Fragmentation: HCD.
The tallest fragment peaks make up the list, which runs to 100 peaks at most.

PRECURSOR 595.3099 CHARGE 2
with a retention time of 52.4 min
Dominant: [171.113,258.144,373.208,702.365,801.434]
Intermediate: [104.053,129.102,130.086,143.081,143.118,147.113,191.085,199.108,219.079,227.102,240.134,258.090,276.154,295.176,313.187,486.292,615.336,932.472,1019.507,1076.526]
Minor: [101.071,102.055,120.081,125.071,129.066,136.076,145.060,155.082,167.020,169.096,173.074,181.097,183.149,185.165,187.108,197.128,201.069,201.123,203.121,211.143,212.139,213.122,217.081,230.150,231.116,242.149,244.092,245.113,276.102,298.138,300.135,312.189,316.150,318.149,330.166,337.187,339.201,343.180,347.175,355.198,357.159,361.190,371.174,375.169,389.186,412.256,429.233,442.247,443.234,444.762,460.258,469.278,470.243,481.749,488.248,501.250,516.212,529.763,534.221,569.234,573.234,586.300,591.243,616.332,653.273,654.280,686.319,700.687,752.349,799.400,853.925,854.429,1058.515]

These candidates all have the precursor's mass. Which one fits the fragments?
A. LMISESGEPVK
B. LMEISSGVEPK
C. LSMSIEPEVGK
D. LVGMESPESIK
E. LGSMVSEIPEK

The answer is E, LGSMVSEIPEK.

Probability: 99%
Fragment annotation:
y3	373.208
y6	702.365
y7	801.434
b3	258.144
b2	171.113
y4	486.292
y10	1076.526
y1	147.113
b3-H2O	240.134
int. PE	227.102
int. SM-CO	191.085
int. SM	219.079
y8	932.472
y9	1019.507
y1-H2O	129.102
a2	143.118
imm M	104.053
int. GSM-H2O	258.090
y2	276.154
y1-NH3	130.086
y5	615.336
int. PE-CO	199.108
int. GSM	276.102
b4-H2O	371.174
a5	460.258
b7-H2O	686.319
y3-H2O	355.198
int. MV-CO	203.121
int. SE	217.081
b4	389.186
int. GSMV	375.169
y9-H2O 2+	501.250
int. GS	145.060
int. VSE	316.150
int. VSE-H2O	298.138
int. SMV-H2O	300.135
int. SEI	330.166
int. VS-H2O	169.096
int. MV	231.116
a4	361.190
y10-H2O	1058.515
imm E	102.055
int. SMV	318.149
y10-H2O 2+	529.763
int. VSEI	429.233
b5-H2O	470.243
parent-H2O 2+	586.300
int. IP-CO	183.149
int. SM-H2O	201.069
b8-H2O	799.400
a3	230.150
int. VS	187.108
b5	488.248
int. IP	211.143